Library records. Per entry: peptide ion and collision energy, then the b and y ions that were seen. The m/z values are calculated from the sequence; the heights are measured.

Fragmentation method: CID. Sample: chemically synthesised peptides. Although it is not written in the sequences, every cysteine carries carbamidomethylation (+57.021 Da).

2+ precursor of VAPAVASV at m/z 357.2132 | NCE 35
614.35,1%[y7] 596.34,37%[b7] 543.31,20%[y6] 509.31,65%[b6] 446.26,1%[y5] 438.27,100%[b5] 375.22,5%[y4] 339.20,51%[b4]
276.16,50%[y3] 268.17,1%[b3] 205.12,32%[y2] 171.11,11%[b2] 118.09,10%[y1]

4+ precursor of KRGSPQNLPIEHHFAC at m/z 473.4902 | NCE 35
1237.58,1%[y10] 1220.67,1%[b11] 1123.54,1%[y9] 1091.63,1%[b10] 1010.45,3%[y8] 978.55,1%[b9] 913.40,2%[y7] 881.50,7%[b8]
821.43,1%[b14++] 803.88,1%[y14++] 800.31,8%[y6] 768.41,14%[b7] 747.90,19%[b13++] 731.85,1%[y12++] 683.32,1%[y11++] 679.37,23%[b12++]
671.27,12%[y5] 654.37,5%[b6] 619.29,32%[y10++] 610.84,16%[b11++] 588.29,4%[y15+++] 562.27,30%[y9++] 547.96,100%[b14+++] 546.32,16%[b10++]
536.25,4%[y14+++] 534.21,6%[y4] 526.31,4%[b5] 517.25,1%[y13+++] 505.73,35%[y8++] 489.78,21%[b9++] 488.23,5%[y12+++] 457.20,6%[y7++]
453.25,8%[b12+++] 441.25,72%[b8++] 429.26,9%[b4] 413.20,1%[y10+++] 407.56,2%[b11+++] 400.66,4%[y6++] 397.15,5%[y3] 384.71,14%[b7++]
375.18,3%[y9+++] 364.55,3%[b10+++] 342.22,1%[b3] 336.14,6%[y5++] 327.69,5%[b6++] 326.85,1%[b9+++] 305.14,5%[y7+++] 294.50,1%[b8+++]
285.20,3%[b2] 267.44,1%[y6+++] 263.66,5%[b5++] 256.81,1%[b7+++] 250.09,11%[y2] 215.13,1%[b4++] 179.05,63%[y1] 143.76,1%[b4+++]

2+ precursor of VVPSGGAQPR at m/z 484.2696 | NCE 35
868.46,1%[y9] 793.42,1%[b9] 769.40,17%[y8] 696.37,1%[b8] 672.34,1%[y7] 585.31,1%[y6] 568.31,1%[b7] 528.29,1%[y5]
497.27,1%[b6] 471.27,1%[y4] 440.25,1%[b5] 434.74,1%[y9++] 400.23,1%[y3] 385.20,100%[y8++] 383.23,1%[b4] 336.67,1%[y7++]
296.20,1%[b3] 293.16,1%[y6++] 272.17,1%[y2] 199.14,4%[b2] 175.12,1%[y1]

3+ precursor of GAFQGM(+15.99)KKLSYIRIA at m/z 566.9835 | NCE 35
1091.69,1%[y9] 1064.56,1%[b10] 977.52,1%[b9] 963.60,1%[y8] 864.44,3%[b8] 835.50,9%[y7] 821.46,1%[y14++] 805.45,10%[b14++]
785.94,7%[y13++] 748.91,5%[b13++] 736.34,4%[b7] 722.42,24%[y6] 712.41,33%[y12++] 670.86,4%[b12++] 648.38,23%[y11++] 635.39,11%[y5]
619.87,3%[y10++] 614.31,4%[b11++] 608.25,3%[b6] 546.35,100%[y9++] 532.78,9%[b10++] 489.27,11%[b9++] 482.30,6%[y8++] 472.32,7%[y4]
461.21,3%[b5] 432.72,7%[b8++] 418.26,2%[y7++] 404.19,3%[b4] 368.68,2%[b7++] 359.24,3%[y3] 318.20,1%[y5++] 276.13,7%[b3]
203.14,1%[y2]

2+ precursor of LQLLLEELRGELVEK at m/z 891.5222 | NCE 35
1635.93,45%[b14] 1540.89,22%[y13] 1506.89,98%[b13] 1427.81,26%[y12] 1407.82,48%[b12] 1314.73,71%[y11] 1294.74,83%[b11] 1201.64,83%[y10]
1165.69,14%[b10] 1108.67,60%[b9] 1072.60,45%[y9] 952.57,9%[b8] 943.56,42%[y8] 839.49,23%[b7] 834.98,41%[y14++] 830.47,45%[y7]
818.47,12%[b14++] 770.95,100%[y13++] 753.95,15%[b13++] 714.41,44%[y12++] 710.44,20%[b6] 704.41,15%[b12++] 674.37,48%[y6] 657.87,13%[y11++]
647.87,47%[b11++] 617.35,17%[y5] 601.32,4%[y10++] 583.35,8%[b10++] 581.40,15%[b5] 554.84,6%[b9++] 488.31,53%[y4] 472.28,3%[y8++]
468.32,21%[b4] 375.22,30%[y3] 355.23,40%[b3] 276.16,14%[y2]

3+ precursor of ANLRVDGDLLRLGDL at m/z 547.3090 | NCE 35
1185.65,1%[y11] 1086.58,1%[y10] 971.55,2%[y9] 954.50,5%[b9] 914.53,1%[y8] 841.42,9%[b8] 799.50,5%[y7] 784.94,6%[y14++]
754.91,100%[b14++] 727.92,42%[y13++] 726.39,3%[b7] 697.40,36%[b13++] 686.42,36%[y6] 671.38,17%[y12++] 669.37,15%[b6] 668.89,13%[b12++]
612.35,43%[b11++] 593.33,4%[y11++] 573.34,32%[y5] 554.34,3%[b5] 534.30,12%[b10++] 486.28,4%[y9++] 477.75,24%[b9++] 457.77,3%[y8++]
455.27,13%[b4] 421.21,8%[b8++] 417.23,15%[y4] 400.26,9%[y7++] 363.70,1%[b7++] 343.71,5%[y6++] 335.19,3%[b6++] 304.15,3%[y3]
299.17,2%[b3] 287.17,1%[y5++] 247.13,8%[y2] 228.14,1%[b4++] 186.09,3%[b2]

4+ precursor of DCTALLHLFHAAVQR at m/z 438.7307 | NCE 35
1078.59,1%[y9] 1071.53,1%[b9] 941.53,1%[y8] 924.46,1%[b8] 828.45,1%[y7] 811.38,1%[b7] 789.40,1%[b14++] 725.37,1%[b13++]
688.40,1%[y12++] 681.38,1%[y6] 675.83,1%[b12++] 674.32,1%[b6] 652.88,5%[y11++] 640.32,1%[b11++] 604.80,3%[b10++] 596.34,3%[y10++]
561.23,1%[b5] 546.30,3%[y14+++] 544.32,2%[y5] 539.80,7%[y9++] 536.27,1%[b9++] 526.60,2%[b14+++] 492.95,100%[y13+++] 473.28,3%[y4]
471.27,3%[y8++] 462.73,1%[b8++] 459.27,22%[y12+++] 450.89,1%[b12+++] 427.21,1%[b11+++] 414.73,2%[y7++] 406.19,1%[b7++] 403.53,2%[b10+++]
402.25,4%[y3] 397.90,3%[y10+++] 377.11,1%[b3] 360.20,4%[y9+++] 341.19,1%[y6++] 314.52,1%[y8+++] 303.18,1%[y2] 276.82,1%[y7+++]
276.06,6%[b2] 272.66,1%[y5++] 237.15,1%[y4++] 201.63,1%[y3++] 175.12,1%[y1] 152.09,1%[y2++]

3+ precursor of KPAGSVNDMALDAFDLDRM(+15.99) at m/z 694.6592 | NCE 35
1532.70,1%[b15] 1417.68,1%[b14] 1313.59,1%[y11] 1270.61,2%[b13] 1199.57,1%[b12] 1182.55,1%[y10] 1111.51,6%[y9] 1084.55,4%[b11]
998.42,18%[y8] 977.44,10%[y18++] 971.46,7%[b10] 958.96,100%[b18++] 928.91,3%[y17++] 900.42,10%[b9] 893.39,5%[y16++] 883.40,16%[y7]
880.91,20%[b17++] 864.88,3%[y15++] 823.40,19%[b16++] 821.37,2%[y14++] 812.36,47%[y6] 771.83,4%[y13++] 769.38,5%[b8] 766.86,11%[b15++]
709.34,11%[b14++] 665.29,51%[y5] 657.30,7%[y11++] 654.36,6%[b7] 635.81,17%[b13++] 600.29,27%[b12++] 591.78,7%[y10++] 556.26,11%[y9++]
550.27,21%[y4] 542.78,7%[b11++] 540.31,7%[b6] 486.23,3%[b10++] 450.72,1%[b9++] 442.20,5%[y7++] 441.25,4%[b5] 437.18,17%[y3]
406.68,3%[y6++] 385.20,1%[b8++] 354.21,1%[b4] 333.15,1%[y5++] 322.15,6%[y2] 297.19,2%[b3] 226.15,2%[b2] 221.13,1%[b5++]
219.09,1%[y3++]

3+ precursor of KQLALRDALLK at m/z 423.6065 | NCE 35
1012.65,1%[y9] 1009.62,1%[b9] 899.57,1%[y8] 896.53,1%[b8] 828.53,1%[y7] 825.49,1%[b7] 715.45,1%[y6] 710.47,1%[b6]
570.86,100%[y10++] 561.85,14%[b10++] 559.34,1%[y5] 554.37,1%[b5] 506.83,27%[y9++] 505.31,11%[b9++] 450.29,4%[y8++] 448.77,1%[b8++]
444.32,4%[y4] 441.28,1%[b4] 414.77,3%[y7++] 413.25,3%[b7++] 373.28,1%[y3] 370.24,1%[b3] 358.23,1%[y6++] 355.74,1%[b6++]
280.18,1%[y5++] 260.20,2%[y2] 257.16,1%[b2] 221.14,1%[b4++] 187.14,1%[y3++] 147.11,6%[y1] 129.08,9%[b2++]

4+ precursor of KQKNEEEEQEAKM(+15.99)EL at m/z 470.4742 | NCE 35
1343.61,1%[b11] 1015.47,1%[b8] 993.46,1%[y8] 886.43,1%[b7] 864.41,1%[y7] 809.87,1%[b13++] 757.38,1%[b6] 736.35,49%[b12++]
736.35,49%[y6] 672.31,16%[b11++] 636.79,65%[b10++] 628.34,13%[b5] 607.31,49%[y5] 572.27,79%[b9++] 541.58,3%[y13+++] 540.25,16%[b13+++]
536.27,49%[y4] 508.24,27%[b8++] 499.30,7%[b4] 497.23,1%[y8++] 491.24,3%[b12+++] 448.54,50%[b11+++] 443.72,19%[b7++] 432.71,9%[y7++]
424.86,100%[b10+++] 408.18,5%[y3] 385.26,1%[b3] 381.85,34%[b9+++] 379.20,1%[b6++] 368.68,4%[y6++] 339.16,1%[b8+++] 314.67,1%[b5++]
304.16,11%[y5++] 296.15,1%[b7+++] 261.14,2%[y2] 257.16,1%[b2] 250.15,1%[b4++] 210.12,1%[b5+++]

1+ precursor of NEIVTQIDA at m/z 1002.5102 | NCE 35
913.46,29%[b8] 798.44,100%[b7] 759.42,5%[y7] 685.35,33%[b6] 646.34,7%[y6] 557.29,9%[b5] 547.27,11%[y5] 456.25,17%[b4]
446.22,6%[y4] 357.18,15%[b3] 318.17,1%[y3]

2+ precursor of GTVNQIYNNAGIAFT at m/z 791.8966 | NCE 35
1463.73,1%[b14] 1424.72,1%[y13] 1325.65,11%[y12] 1316.66,55%[b13] 1245.62,77%[b12] 1211.61,7%[y11] 1132.54,11%[b11] 1083.55,24%[y10]
1075.52,20%[b10] 1004.48,9%[b9] 970.46,100%[y9] 890.44,14%[b8] 807.40,38%[y8] 776.39,42%[b7] 693.36,16%[y7] 613.33,47%[b6]
579.31,24%[y6] 508.28,9%[y5] 500.25,11%[b5] 451.26,2%[y4] 372.19,3%[b4] 338.17,16%[y3] 267.13,13%[y2] 258.14,1%[b3]